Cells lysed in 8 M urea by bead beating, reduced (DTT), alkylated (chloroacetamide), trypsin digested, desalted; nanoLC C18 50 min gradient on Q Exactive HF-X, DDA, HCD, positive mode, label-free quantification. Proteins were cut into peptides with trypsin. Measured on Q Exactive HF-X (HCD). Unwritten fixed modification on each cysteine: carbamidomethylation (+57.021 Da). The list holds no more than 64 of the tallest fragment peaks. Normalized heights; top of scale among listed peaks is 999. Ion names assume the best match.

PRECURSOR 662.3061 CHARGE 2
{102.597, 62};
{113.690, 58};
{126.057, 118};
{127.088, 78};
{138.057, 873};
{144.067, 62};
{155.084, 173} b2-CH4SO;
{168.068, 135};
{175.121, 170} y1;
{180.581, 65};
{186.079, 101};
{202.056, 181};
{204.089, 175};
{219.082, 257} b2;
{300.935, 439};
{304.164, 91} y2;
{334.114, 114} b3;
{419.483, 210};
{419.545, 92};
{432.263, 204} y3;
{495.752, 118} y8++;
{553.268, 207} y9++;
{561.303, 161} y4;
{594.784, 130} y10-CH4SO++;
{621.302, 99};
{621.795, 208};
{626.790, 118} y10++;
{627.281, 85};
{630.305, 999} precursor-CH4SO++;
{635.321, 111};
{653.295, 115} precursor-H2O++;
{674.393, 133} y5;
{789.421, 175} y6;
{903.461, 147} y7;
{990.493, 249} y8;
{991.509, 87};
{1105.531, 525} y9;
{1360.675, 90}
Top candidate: AM[Oxidation]DSNDIEKER
Confidence in the match: 0.99
Runners-up: none
Precursor error: +15.4 ppm; Matched intensity: 55%; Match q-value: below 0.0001; Source protein: Large ribosomal subunit assembly factor BipA (typA, A0A2R8A0V0); Residues: 44-54; Observed mass: 1322.598 Da